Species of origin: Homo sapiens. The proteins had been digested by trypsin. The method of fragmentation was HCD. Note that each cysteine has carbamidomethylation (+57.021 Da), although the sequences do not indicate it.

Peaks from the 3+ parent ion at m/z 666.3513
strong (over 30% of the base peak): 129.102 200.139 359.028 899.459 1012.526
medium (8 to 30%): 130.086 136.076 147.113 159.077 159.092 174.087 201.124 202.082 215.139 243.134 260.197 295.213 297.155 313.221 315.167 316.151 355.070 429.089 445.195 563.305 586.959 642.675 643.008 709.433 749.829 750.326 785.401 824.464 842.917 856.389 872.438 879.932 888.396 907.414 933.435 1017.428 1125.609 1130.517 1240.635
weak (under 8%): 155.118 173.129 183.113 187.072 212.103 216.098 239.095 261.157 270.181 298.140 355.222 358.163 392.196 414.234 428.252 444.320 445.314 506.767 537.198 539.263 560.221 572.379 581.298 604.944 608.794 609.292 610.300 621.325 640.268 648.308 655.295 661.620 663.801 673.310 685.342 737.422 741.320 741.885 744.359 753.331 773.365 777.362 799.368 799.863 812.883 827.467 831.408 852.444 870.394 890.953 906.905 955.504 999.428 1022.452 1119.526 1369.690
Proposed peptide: AKLDSLQ[+0.9840]DIGMDHQALLK
Conf.: 99%
PTMs: deamidation on Q7
Theoretical neutral mass: 1996.0299 Da
Matched intensity: 49%
Source protein: Nucleobindin-2 (NUCB2, P80303)
Protein's organism: Homo sapiens
Precursor neutral mass: 1996.032 Da
Residues the ladder does not order: none
Ions assigned: 129.102 [y1-H2O] | 130.086 [y1-NH3] | 147.113 [y1] | 183.113 [b2-NH3] | 200.139 [b2] | 260.197 [y2] | 295.213 [b3-H2O] | 298.140 [int(LDS-H2O)] | 313.221 [b3] | 316.151 [int(LDS)] | 355.222 [y6 2+] | 358.163 [int(LQ[+0.9840]D)] | 428.252 [b4] | 444.320 [y4] | 445.195 [int(DSLQ[+0.9840])] | 506.767 [y9 2+] | 563.305 [y10 2+] | 572.379 [y5] | 642.675 [y17 3+] | 643.008 [y17 3+ isotope] | 685.342 [y12 2+] | 709.433 [y6] | 741.885 [y13 2+] | 777.362 [b14 2+] | 785.401 [y14 2+] | 812.883 [b15 2+] | 824.464 [y7] | 842.917 [y15 2+] | 872.438 [b8] | 890.953 [y16-NH3 2+] | 899.459 [y16 2+] | 955.504 [y8] | 1012.526 [y9] | 1125.609 [y10] | 1240.635 [y11] | 1369.690 [y12]